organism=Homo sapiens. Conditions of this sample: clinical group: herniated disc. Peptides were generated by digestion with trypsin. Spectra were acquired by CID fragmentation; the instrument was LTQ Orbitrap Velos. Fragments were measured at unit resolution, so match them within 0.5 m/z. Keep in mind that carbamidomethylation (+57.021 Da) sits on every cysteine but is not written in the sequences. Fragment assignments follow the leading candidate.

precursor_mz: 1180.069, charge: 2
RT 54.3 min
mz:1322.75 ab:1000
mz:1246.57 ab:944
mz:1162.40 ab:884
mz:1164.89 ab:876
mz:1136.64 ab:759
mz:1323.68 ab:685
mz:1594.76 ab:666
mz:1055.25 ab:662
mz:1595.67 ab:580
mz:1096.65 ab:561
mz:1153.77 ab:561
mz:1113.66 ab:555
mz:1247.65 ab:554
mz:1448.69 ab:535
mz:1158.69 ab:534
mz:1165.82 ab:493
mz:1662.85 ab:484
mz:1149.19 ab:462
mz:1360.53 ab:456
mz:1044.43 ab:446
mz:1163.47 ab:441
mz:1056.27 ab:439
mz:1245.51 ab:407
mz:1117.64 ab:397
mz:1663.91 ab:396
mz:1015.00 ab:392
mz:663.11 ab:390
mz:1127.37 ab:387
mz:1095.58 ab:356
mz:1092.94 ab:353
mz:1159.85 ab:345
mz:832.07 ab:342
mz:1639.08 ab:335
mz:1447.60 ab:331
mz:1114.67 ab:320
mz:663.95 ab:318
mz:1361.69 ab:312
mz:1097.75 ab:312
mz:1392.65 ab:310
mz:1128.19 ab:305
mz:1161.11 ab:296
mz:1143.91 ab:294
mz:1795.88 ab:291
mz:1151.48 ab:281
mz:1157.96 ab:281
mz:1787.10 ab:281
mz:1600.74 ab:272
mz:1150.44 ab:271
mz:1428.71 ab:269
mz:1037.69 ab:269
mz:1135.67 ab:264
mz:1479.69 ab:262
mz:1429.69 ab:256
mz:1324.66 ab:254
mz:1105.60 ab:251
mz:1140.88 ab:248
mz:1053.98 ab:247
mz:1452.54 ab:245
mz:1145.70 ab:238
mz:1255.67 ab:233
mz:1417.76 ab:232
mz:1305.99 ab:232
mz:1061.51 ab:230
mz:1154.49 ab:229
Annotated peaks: {"y(10)": 1246.57, "y(11)": 1360.53, "y(12)": 1447.60, "y(13)": 1594.76, "b(11)": 1113.66, "b(15)": 1600.74, "b(11) iso1": 1114.67, "y(10) iso1": 1247.65, "y(11) iso1": 1361.69, "y(13) iso1": 1595.67}
Sequence: ASYSGVSLFSNPVQYWEIQPS
Conf.: 90%
Next best: none
Modified residues: none
Calculated monoisotopic mass: 2358.1168 Da
Backbone bonds with an ion: 5 of 20
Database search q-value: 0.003
Peptide ends: one end was not made by the enzyme